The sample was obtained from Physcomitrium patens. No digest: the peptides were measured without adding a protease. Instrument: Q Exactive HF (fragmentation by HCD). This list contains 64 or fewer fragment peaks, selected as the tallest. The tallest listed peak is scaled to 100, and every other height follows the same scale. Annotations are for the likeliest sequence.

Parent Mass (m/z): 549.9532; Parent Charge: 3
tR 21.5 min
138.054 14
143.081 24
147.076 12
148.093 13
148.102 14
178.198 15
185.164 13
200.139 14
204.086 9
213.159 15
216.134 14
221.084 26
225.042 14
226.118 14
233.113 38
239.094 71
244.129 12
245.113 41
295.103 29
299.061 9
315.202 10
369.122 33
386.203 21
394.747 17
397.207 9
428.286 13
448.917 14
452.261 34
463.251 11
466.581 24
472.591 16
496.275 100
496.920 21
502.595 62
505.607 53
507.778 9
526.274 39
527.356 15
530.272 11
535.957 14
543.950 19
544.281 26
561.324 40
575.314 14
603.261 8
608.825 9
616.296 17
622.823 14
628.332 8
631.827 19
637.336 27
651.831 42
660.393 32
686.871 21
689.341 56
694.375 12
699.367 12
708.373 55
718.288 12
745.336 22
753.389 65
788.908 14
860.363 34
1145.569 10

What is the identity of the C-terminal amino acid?
Aspartate (D).

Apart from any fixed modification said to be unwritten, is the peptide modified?
No, nothing to report.

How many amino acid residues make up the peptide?
15 amino acid residues.

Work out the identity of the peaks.
233.11 -> y2 +VD | 561.32 -> y5 +SKL | 660.39 -> y6 +V | 394.75 -> y7++ +K | 452.26 -> y8++ +D | 631.83 -> y11++ +TEE | 689.34 -> y12++ +D | 753.39 -> y13++ +K | 502.60 -> y13+++ | 788.91 -> y14++ +A | 526.27 -> y14+++ | 143.08 -> b2 +AA | 386.20 -> b4 +KD | 244.13 -> b5++ +T | 616.30 -> b6 +E | 745.34 -> b7 +E | 860.36 -> b8 +D | 651.83 -> b12++ | 708.37 -> b13++ +L | 507.78 -> y9-H2O++ | 622.82 -> y11-H2O++ | 699.37 -> b13-H2O++ | 543.95 -> p-H2O+++ | 544.28 -> p-NH3+++ | 185.16 -> int. LV-CO | 200.14 -> int. AK | 213.16 -> int. LV | 216.13 -> int. SK | 315.20 -> int. KVS | 428.29 -> int. VSKL

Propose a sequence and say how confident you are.
AAKDTEEDKVSKLVD
Est. probability: 99%